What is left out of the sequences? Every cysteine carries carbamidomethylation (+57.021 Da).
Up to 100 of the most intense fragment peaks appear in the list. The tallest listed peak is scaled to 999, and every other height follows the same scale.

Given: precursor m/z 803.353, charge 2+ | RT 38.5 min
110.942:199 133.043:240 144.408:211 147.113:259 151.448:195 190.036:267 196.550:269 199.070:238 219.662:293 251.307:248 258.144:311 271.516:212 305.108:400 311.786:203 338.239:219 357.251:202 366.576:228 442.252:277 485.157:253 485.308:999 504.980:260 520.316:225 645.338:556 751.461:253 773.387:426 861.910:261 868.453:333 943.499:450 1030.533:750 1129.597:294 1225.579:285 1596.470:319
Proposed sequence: DDGCQSGIQCPIQK, strong
PTMs: only the fixed ones; Chemical formula: C63H104N20O25S2; Bond coverage: 5 of 13; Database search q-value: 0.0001; Taxon: Sparus aurata; Neutral mass: 1604.691 Da; Order taken from the database: D1-Q5, G7-Q9, P11-Q13
Fragment annotation: y1 147.113, y4 485.308, y5 645.338, y8 943.499, y9 1030.533, y2-NH3 258.144, imm. C(cam) 133.043

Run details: Species sampled: Sparus aurata. Experimental condition: material: liver; trial: overcrowding; time: 54 days. The digest was prepared with trypsin. Analysis was carried out on Q Exactive.